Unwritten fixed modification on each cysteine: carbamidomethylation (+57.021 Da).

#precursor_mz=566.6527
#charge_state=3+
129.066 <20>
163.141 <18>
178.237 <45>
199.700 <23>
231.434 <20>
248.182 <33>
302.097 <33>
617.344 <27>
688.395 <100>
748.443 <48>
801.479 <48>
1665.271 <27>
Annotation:
617.34: y5
688.40: y6
801.48: y7
129.07: b2
Best hit: GAAGGALSALQLAEDLLK (toss-up)
Observed mass: 1696.936 Da

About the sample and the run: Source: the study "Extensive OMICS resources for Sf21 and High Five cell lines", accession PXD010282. The study covers Spodoptera frugiperda and Trichoplusia ni. Proteolysis was carried out with trypsin. Where isotope peaks gave a fragment's charge, it was converted to its singly charged m/z.